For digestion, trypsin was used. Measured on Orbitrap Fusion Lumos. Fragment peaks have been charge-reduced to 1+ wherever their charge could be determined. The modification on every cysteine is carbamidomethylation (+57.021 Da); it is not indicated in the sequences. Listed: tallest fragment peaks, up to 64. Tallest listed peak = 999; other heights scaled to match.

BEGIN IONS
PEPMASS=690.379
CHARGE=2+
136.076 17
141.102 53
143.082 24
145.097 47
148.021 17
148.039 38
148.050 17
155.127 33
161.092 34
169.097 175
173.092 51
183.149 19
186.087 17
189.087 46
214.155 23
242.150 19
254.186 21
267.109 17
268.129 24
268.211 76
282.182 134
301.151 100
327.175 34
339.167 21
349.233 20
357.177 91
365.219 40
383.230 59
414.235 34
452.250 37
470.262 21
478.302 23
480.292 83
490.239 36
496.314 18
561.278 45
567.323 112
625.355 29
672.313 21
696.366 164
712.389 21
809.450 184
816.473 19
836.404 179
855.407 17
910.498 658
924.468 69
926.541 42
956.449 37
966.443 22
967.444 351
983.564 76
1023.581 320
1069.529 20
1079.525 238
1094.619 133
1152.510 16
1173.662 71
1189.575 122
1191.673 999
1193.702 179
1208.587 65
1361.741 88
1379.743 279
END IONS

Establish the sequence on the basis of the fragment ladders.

The neutral mass is 1378.743 Da for the 2+ precursor at m/z 690.379.

Beginning at water plus a proton (19.018), read the y ions from the C-terminus:
y1 155.127: +136.109 = K(+8.01)
y2 268.211: +113.084 = L/I
y4 480.292: +212.081 = a gap that fits D + P (order open)
y5 567.323: +87.031 = S
y6 696.366: +129.043 = E
y7 809.450: +113.084 = L/I
y8 910.498: +101.048 = T
y9 1023.581: +113.083 = L/I
y10 1094.619: +71.038 = A
y11 1191.673: +97.054 = P
Remaining mass between the last y ion and MH+: 188.08 = a gap that fits G + M, or S + T (order open)

Stepping through the b ions from the N-terminus, beginning from a proton (1.007):
b2 189.087: +188.080 = a gap that fits G + M, or S + T (order open)
b4 357.177: +168.090 = a gap that fits A + P (order open)
b5 470.262: +113.085 = L/I

Combined: <gap 188.080>PALTLES<gap 212.081>LK[+8.0142]. These steps give only the mass of each gap. Each L may be isoleucine.

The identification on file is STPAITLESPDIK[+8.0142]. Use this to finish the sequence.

- ST: calculated 188.080, observed 188.080
- PD: calculated 212.080, observed 212.081
Whole peptide: calculated 1378.744 Da, measured 1378.743.

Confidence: very high
Annotation:
- PA-CO internal, 141.102
- y1, 155.127
- a2, 161.092
- PA internal, 169.097
- b2, 189.087
- b3-H2O, 268.129
- y2, 268.211
- PAI internal, 282.182
- b4-H2O, 339.167
- b4, 357.177
- TPAI internal, 383.230
- b5-H2O, 452.250
- b5, 470.262
- y4, 480.292
- PAITL internal, 496.314
- y5, 567.323
- PAITLE internal, 625.355
- y6, 696.366
- y7, 809.450
- y8, 910.498
- y9, 1023.581
- y10, 1094.619
- y11-H2O, 1173.662
- y11, 1191.673
- precursor, 1379.743